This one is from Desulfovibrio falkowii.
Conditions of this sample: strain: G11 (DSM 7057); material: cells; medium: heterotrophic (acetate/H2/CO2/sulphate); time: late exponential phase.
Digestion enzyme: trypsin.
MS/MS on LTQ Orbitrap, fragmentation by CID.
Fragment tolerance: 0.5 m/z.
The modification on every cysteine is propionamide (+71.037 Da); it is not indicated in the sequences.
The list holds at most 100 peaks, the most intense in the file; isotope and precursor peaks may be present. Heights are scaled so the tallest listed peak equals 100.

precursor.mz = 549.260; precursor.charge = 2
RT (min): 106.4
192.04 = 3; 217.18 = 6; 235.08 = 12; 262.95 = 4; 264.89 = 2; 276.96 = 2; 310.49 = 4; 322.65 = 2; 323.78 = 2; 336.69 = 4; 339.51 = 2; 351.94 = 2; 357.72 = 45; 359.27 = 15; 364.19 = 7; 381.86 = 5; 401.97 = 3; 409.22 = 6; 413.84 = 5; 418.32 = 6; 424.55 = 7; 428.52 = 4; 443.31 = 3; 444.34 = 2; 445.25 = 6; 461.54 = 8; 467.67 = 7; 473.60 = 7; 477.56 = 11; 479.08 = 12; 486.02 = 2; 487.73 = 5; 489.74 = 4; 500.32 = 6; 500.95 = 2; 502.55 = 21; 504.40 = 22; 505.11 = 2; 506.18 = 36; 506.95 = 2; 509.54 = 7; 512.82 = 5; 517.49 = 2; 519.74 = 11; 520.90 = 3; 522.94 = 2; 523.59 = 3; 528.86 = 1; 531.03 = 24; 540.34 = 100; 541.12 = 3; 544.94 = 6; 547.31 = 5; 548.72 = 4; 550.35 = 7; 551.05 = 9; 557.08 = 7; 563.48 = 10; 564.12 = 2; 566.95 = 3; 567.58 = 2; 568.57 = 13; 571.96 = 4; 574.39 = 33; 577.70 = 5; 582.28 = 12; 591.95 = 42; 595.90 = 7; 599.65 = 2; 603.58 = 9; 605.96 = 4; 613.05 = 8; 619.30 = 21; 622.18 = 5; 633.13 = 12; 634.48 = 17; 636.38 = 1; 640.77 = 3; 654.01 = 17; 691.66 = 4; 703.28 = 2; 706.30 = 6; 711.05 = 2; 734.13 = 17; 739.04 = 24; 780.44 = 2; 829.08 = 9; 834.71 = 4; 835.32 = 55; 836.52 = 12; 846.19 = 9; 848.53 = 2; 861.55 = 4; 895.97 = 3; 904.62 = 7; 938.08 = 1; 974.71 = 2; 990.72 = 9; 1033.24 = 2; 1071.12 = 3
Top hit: DFTDLFPDK (confidence 98%)
Calculated mass: 1096.5077 Da
Bond coverage: 5 of 8
Protein: Dissimilatory sulfite reductase D family protein (Defa_28110, A0ABQ0EBZ1)
Measured neutral mass: 1096.505 Da
Peak identities:
| m/z | ion |
|---|---|
| 235.08 | a2 |
| 262.95 | b2 |
| 359.27 | y3 |
| 364.19 | b3 |
| 479.08 | b4 |
| 506.18 | y4 |
| 540.34 | precursor-H2O++ |
| 591.95 | b5 |
| 619.30 | y5 |
| 734.13 | y6 |
| 739.04 | b6 |
| 835.32 | y7 |